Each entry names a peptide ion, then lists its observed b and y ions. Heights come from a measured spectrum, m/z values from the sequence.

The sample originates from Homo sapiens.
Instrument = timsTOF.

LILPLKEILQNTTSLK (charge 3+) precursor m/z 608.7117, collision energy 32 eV
347.229 149 y3
448.277 367 y4
549.324 303 y5
581.384 303 b10^2
637.869 478 y11^2
663.367 74 y6
742.938 584 y13^2
791.426 303 y7
799.480 999 y14^2
807.534 361 b7
856.022 414 y15^2
904.510 101 y8
920.618 330 b8
1017.594 425 y9
1146.636 324 y10

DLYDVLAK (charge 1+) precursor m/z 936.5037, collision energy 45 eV
507.209 758 b4
545.329 596 y5
606.277 902 b5
708.393 774 y6
719.361 999 b6
790.398 403 b7

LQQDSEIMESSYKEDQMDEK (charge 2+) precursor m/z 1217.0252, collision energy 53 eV
276.155 872 y2
391.182 300 y3
522.223 254 y4
572.267 100 b5
650.281 999 y5
701.310 272 b6
765.308 309 y6
945.435 254 b8
1272.541 345 y10
1359.573 363 y11

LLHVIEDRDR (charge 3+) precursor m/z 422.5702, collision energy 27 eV
364.234 274 b3
402.204 362 y6^2
451.738 999 y7^2
463.303 220 b4
520.268 428 y8^2
561.274 55 y4
576.810 417 y9^2
690.317 176 y5
803.401 209 y6
902.469 220 y7

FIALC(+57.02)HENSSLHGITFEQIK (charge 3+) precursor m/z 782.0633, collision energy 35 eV
261.160 556 b2
332.197 618 b3
536.793 512 y9^2
664.366 331 y5
705.335 668 b12^2
733.846 356 b13^2
742.370 62 b6
765.414 256 y6
870.439 531 y15^2
935.520 150 y8
950.455 337 y16^2
978.967 999 b17^2
1042.515 543 y18^2
1042.997 524 b18^2
1072.579 262 y9
1159.520 375 b10

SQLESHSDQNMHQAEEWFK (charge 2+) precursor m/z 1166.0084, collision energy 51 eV
458.225 774 b4
545.257 549 b5
609.303 999 y4
738.346 874 y5
884.374 937 b8

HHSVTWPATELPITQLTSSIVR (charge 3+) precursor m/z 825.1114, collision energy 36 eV
387.271 660 y3
423.206 386 b7^2
458.725 909 b8^2
474.303 285 y4
502.790 423 y9^2
509.249 819 b9^2
562.273 243 b5
573.770 613 b10^2
607.859 999 y11^2
630.312 639 b11^2
662.383 349 y6
664.401 333 y12^2
678.838 904 b12^2
735.380 476 b13^2
748.353 486 b6
775.467 264 y7
903.526 280 y8
906.476 380 b16^2
916.442 48 b8
1004.573 159 y9
1017.490 58 b9
1146.533 349 b10
1214.710 74 y11
1259.617 428 b11
1327.794 148 y12

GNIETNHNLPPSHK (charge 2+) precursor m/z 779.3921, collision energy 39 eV
284.172 683 y2
468.257 999 y4
565.309 305 y5
678.393 904 y6
993.475 610 b9

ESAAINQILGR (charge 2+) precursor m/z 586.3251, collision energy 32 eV
345.224 313 y3
359.156 381 b4
458.309 250 y4
586.283 576 b6
586.367 190 y5
700.410 999 y6
714.342 250 b7
813.494 533 y7
827.426 174 b8
884.531 520 y8
955.568 199 y9
1042.600 38 y10

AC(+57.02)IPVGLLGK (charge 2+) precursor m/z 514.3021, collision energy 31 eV
232.075 126 b2
345.159 26 b3
430.302 118 y4
487.324 182 y5
586.392 195 y6
683.445 999 y7
711.386 84 b7
796.529 208 y8

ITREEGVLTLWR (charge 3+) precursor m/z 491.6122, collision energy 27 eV
344.711 175 y5^2
361.198 291 y2
371.240 119 b3
474.282 284 y3
500.277 107 b9^2
500.283 177 b4
575.330 999 y4
629.325 209 b5
629.849 262 y10^2
680.373 189 y11^2
686.347 737 b6
688.414 594 y5
785.415 315 b7
844.504 175 y7
898.499 119 b8

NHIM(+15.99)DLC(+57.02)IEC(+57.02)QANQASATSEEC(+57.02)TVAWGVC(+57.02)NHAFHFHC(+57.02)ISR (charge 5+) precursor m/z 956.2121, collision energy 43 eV
252.109 789 b2
365.193 999 b3
450.689 579 b7^2
627.255 242 b5
672.325 431 y5
740.340 841 b6
751.315 978 b12^2
793.349 704 y12^2
819.393 568 y6
871.394 620 y14^2
900.370 641 b7
956.452 410 y7
999.952 599 y16^2
1049.486 389 y17^2
1142.497 589 b9
1430.586 95 b11

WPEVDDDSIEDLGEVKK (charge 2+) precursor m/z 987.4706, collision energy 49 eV
275.208 553 y2
413.182 330 b3
503.319 230 y4
512.250 392 b4
560.340 392 y5
627.277 392 b5
673.424 999 y6
742.304 361 b6
788.451 745 y7
917.494 522 y8
1057.447 569 b9
1117.610 307 y10
1232.637 246 y11
1414.601 361 b12